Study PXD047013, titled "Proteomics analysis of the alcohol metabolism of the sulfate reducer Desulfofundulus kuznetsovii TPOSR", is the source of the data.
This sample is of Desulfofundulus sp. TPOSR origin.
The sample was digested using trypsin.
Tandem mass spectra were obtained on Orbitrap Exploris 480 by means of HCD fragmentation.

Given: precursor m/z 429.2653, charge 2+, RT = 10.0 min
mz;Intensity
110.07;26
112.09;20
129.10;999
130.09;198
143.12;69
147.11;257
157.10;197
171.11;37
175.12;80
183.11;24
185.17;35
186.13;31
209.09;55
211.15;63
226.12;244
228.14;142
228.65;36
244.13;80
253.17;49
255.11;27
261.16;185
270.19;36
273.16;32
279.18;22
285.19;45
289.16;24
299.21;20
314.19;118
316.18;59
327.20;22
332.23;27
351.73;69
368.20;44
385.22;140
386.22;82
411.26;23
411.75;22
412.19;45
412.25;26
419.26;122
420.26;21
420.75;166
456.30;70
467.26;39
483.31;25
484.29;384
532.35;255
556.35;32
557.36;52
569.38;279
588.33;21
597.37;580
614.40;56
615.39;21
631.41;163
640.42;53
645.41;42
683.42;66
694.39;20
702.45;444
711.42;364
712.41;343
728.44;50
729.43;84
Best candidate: LRDVINK
Confidence: 0.99
Other contenders: nothing close
Chemical formula: C37H68N12O11 | Calculated monoisotopic mass: 856.5131 Da | Mass error: +3.5 ppm | Share of listed intensity explained: 54% | Backbone bonds with an ion: 5 of 6 | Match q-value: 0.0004 | Neutral mass: 856.516 Da | Stretches of unproven order: L1-R2
Peak annotations:
m/z 112.09: imm R-NH3
m/z 129.10: y1-H2O
m/z 130.09: y1-NH3
m/z 147.11: y1
m/z 244.13: y2-NH3
m/z 253.17: b2-NH3
m/z 261.16: y2
m/z 270.19: b2
m/z 327.20: int VIN
m/z 385.22: b3
m/z 420.26: precursor-H2O 2+
m/z 420.75: precursor-NH3 2+
m/z 456.30: a4
m/z 467.26: b4-NH3
m/z 484.29: b4
m/z 569.38: a5
m/z 588.33: y5
m/z 597.37: b5
m/z 683.42: a6
m/z 694.39: b6-NH3
m/z 711.42: b6